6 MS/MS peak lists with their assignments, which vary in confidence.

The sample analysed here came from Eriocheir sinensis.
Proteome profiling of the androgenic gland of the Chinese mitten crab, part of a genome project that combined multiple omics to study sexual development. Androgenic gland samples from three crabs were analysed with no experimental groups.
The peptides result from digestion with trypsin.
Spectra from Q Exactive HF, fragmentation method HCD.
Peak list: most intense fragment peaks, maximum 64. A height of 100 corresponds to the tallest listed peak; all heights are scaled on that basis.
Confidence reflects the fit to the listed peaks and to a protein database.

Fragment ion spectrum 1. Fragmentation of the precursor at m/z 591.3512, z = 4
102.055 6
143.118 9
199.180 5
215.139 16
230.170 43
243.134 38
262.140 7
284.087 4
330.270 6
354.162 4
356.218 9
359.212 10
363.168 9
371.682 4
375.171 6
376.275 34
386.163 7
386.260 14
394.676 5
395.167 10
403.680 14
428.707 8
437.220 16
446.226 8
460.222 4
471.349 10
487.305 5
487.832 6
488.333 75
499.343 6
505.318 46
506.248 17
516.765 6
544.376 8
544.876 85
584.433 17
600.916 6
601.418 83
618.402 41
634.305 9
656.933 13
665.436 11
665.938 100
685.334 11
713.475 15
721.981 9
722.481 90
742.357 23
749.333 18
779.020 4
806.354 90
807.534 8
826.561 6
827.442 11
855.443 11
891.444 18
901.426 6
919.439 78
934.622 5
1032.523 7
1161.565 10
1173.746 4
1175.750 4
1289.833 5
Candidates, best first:
1) (tmt)-EM(ox)QDGILELIK(tmt)IEK(tmt) | 99%
Formula: C97[13C]12H187N20[15N]3O31S | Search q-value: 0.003 | Precursor neutral mass: 2361.376 Da | Stretches of unproven order: none
Peak labels: 102.055: immonium E | 215.139: int LE-CO | 230.170: intact tag | 243.134: int LE | 356.218: int ILE | 359.212: b1 | 376.275: y1 | 471.349: int IK(tmt) | 487.305: y2-H2O | 488.333: y4(2+) | 505.318: y2 | 506.248: b2 | 544.876: y5(2+) | 584.433: int LIK(tmt) | 601.418: y6(2+) | 618.402: y3 | 634.305: b3 | 656.933: y7-H2O(2+) | 665.938: y7(2+) | 685.334: b4-CH4SO | 713.475: y8-H2O(2+) | 722.481: y8(2+) | 742.357: b5-CH4SO | 749.333: b4 | 779.020: y9(2+) | 806.354: b5 | 807.534: y10(2+) | 855.443: b6-CH4SO | 891.444: a6 | 901.426: b6-H2O | 919.439: b6 | 1032.523: b7 | 1161.565: b8

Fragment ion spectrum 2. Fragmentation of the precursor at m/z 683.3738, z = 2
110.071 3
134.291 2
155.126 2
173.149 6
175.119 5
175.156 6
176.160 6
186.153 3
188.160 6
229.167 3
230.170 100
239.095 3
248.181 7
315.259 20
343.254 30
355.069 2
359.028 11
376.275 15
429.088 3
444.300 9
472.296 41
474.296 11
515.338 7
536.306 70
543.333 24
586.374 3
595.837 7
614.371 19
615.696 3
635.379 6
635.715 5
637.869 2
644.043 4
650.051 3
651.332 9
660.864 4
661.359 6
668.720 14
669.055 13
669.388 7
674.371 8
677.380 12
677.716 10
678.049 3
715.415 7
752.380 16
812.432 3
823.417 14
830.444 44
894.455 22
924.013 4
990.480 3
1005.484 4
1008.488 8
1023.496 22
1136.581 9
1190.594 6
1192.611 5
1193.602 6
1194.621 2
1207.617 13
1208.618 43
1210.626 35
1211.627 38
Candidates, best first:
1) (tmt)-LEAATDC(cam)K(tmt) | 99%
Formula: C52[13C]8H102N12[15N]2O19S | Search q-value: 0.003 | Precursor neutral mass: 1364.733 Da | Stretches of unproven order: none
Peak labels: 230.170: intact tag | 315.259: a1 | 343.254: b1 | 376.275: y1 | 444.300: a2 | 472.296: b2 | 515.338: a3 | 536.306: y2 | 543.333: b3 | 586.374: a4 | 614.371: b4 | 651.332: y3 | 674.371: precursor-H2O(2+) | 715.415: b5 | 752.380: y4 | 812.432: b6-H2O | 823.417: y5 | 830.444: b6 | 894.455: y6 | 990.480: b7 | 1005.484: y7-H2O | 1023.496: y7

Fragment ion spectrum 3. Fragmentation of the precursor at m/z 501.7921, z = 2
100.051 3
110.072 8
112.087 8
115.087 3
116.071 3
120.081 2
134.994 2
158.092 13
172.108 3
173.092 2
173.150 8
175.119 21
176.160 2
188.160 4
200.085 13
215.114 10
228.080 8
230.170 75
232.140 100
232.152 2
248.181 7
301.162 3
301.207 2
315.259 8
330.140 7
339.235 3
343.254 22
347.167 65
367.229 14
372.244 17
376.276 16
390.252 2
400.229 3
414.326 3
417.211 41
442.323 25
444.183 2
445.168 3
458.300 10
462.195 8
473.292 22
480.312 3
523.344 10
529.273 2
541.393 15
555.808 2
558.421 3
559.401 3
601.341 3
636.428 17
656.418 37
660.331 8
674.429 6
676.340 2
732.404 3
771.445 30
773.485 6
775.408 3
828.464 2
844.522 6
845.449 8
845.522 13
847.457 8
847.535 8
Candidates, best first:
1) (tmt)-LEEVAGR | 70%
2) another sequence or form | 30%
Precursor neutral mass: 1001.570 Da
Peak labels: 112.087: immonium R-NH3 | 158.092: y1-NH3 | 175.119: y1 | 215.114: y2-NH3 | 230.170: intact tag | 232.140: y2 | 315.259: a1 | 343.254: b1 | 601.341: b3 | 660.331: y6 | 771.445: b5 | 828.464: b6

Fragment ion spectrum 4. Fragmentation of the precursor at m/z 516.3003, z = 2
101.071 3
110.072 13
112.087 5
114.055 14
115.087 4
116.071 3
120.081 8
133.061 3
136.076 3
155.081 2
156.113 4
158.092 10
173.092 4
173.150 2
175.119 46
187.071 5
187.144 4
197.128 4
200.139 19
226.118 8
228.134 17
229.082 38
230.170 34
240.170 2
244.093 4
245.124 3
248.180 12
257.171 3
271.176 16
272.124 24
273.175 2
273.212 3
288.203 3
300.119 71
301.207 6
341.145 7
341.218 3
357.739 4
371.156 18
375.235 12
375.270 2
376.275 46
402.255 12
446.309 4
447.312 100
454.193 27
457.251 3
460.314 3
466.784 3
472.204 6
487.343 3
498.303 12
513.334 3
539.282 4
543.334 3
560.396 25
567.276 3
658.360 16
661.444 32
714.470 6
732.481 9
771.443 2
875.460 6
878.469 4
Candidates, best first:
1) (ac)-ADAATIAK(tmt) | 99%
Formula: C42[13C]4H79N10[15N]O15 | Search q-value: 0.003 | Precursor neutral mass: 1030.586 Da | Stretches of unproven order: none
Peak labels: 114.055: b1 | 155.081: int AT-H2O | 173.092: int AT | 187.071: int DA | 229.082: b2 | 230.170: intact tag | 272.124: a3 | 300.119: b3 | 357.739: y5-H2O(2+) | 371.156: b4 | 376.275: y1 | 447.312: y2 | 454.193: b5-H2O | 472.204: b5 | 560.396: y3 | 567.276: b6-H2O | 661.444: y4 | 714.470: y5-H2O | 732.481: y5

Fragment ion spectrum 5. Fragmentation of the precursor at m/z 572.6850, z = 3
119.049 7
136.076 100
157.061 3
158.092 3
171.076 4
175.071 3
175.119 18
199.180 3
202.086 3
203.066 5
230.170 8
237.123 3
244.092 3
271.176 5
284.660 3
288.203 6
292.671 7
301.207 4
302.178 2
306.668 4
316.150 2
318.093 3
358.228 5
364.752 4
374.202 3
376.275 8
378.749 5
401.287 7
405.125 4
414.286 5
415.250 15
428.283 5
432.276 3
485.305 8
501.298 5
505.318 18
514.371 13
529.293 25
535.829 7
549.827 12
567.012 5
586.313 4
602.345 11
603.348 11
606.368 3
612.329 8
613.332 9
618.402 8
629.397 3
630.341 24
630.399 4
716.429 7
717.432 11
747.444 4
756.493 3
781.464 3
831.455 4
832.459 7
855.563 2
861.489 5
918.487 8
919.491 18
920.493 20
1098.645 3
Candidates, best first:
1) (tmt)-RLVSAVNEIEK(tmt) | 99%
Formula: C70[13C]8H136N18[15N]2O22 | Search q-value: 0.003 | Precursor neutral mass: 1715.033 Da | Stretches of unproven order: R1-A5
Peak labels: 230.170: intact tag | 376.275: y1 | 378.749: b5(2+) | 428.283: b6(2+) | 485.305: b7(2+) | 505.318: y2 | 549.827: b8(2+) | 567.012: precursor-NH3(3+) | 606.368: b9(2+) | 618.402: y3 | 747.444: y4 | 756.493: b5 | 855.563: b6 | 861.489: y5 | 1098.645: b8

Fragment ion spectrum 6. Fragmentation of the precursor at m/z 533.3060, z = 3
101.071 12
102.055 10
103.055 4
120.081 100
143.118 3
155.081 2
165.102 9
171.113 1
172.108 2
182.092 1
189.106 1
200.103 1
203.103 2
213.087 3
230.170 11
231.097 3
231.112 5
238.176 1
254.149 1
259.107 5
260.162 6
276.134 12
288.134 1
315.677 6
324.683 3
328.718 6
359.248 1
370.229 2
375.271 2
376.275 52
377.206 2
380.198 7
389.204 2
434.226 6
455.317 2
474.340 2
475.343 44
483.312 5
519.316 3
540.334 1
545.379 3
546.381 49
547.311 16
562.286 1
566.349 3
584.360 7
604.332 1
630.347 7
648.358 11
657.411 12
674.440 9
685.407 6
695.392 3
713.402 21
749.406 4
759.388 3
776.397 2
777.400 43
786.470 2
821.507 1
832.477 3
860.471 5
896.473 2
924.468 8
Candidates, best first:
1) (tmt)-M(ox)GLTEFQAVK(tmt) | 99%
Formula: C66[13C]8H122N14[15N]2O20S | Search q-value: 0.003 | Precursor neutral mass: 1596.896 Da | Stretches of unproven order: none
Peak labels: 101.071: immonium Q | 102.055: immonium E | 120.081: immonium F | 143.118: int GL-CO | 171.113: int GL | 172.108: int QA-CO | 200.103: int QA | 203.103: int TE-CO | 213.087: int TE-H2O | 230.170: intact tag | 231.097: int TE | 238.176: y2(2+) | 276.134: int FQ | 359.248: y1-NH3 | 370.229: b2-CH4SO | 376.275: y1 | 377.206: b1 | 434.226: b2 | 475.343: y2 | 483.312: b3-CH4SO | 519.316: a3 | 546.381: y3 | 547.311: b3 | 584.360: b4-CH4SO | 630.347: b4-H2O | 648.358: b4 | 657.411: y4-NH3 | 674.440: y4 | 713.402: b5-CH4SO | 749.406: a5 | 759.388: b5-H2O | 777.400: b5 | 821.507: y5 | 860.471: b6-CH4SO | 896.473: a6 | 924.468: b6